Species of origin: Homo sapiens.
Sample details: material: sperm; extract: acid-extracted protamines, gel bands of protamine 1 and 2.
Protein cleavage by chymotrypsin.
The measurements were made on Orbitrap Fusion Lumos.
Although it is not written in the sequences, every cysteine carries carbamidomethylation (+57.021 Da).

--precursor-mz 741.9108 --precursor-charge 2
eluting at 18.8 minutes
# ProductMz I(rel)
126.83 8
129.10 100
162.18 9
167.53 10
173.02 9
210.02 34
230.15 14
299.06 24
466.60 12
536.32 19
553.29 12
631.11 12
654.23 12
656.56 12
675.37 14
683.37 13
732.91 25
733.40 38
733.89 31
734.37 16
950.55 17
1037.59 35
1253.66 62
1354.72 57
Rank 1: KTSESSTILVVRY
Assignment confidence: 0.90
Runners-up: none in contention
Share of listed intensity explained: 45%; Bond coverage: 5 of 12; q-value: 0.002; Observed mass: 1481.807 Da; Residues the ladder does not order: S3-E4, S6-L9, V10-Y13
Ion assignments: b2 230.15, y4 536.32, precursor-H2O^2 732.91, precursor-NH3^2 733.40, y8 950.55, y9 1037.59, y11 1253.66, y12 1354.72